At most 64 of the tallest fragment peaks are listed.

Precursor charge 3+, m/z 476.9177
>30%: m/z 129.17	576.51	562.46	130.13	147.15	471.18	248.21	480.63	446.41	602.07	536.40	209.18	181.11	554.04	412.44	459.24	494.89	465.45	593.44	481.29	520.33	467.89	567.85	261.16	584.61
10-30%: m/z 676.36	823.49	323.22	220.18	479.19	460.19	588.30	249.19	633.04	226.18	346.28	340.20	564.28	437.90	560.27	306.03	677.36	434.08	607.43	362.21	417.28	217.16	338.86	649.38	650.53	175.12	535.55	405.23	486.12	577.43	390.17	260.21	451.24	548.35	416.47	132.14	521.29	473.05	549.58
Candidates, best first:
- EPNQHFRPYLK [firm]
PTMs: none | Theoretical neutral mass: 1427.7310 Da | Intensity explained: 32% | Source protein: Ectonucleotide pyrophosphatase/phosphodiesterase family member 1 (Enpp1, P06802) | Location: 464-474 | Taxon: Mus musculus | Order not fixed by the main ion series: N3-Q4, P8-Y9
Fragment matches:
ion	m/z
y1	147.15
y2	260.21
y4	520.33
y5	676.36
y5²⁺	338.86
y6	823.49
y6²⁺	412.44
y7²⁺	480.63
y9²⁺	602.07
y10³⁺	434.08
y1-H2O	129.17
y3-H2O	405.23
b3-H2O	323.22
b4-H2O	451.24
b5-H2O	588.30
b10-H2O²⁺	633.04
parent-H2O³⁺	471.18
y4+i	521.29

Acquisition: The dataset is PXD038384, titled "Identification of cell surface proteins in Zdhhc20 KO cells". Source species: Mus musculus. Experimental condition: material: pancreatic cancer cells; genotype: wild type (parental); extract: cell surface biotinylation enrichment. The proteins had been digested by trypsin. The peptide ions were fragmented by HCD; the mass spectrometer was Orbitrap Fusion Lumos. Expect fragment mass errors of up to 0.5 m/z.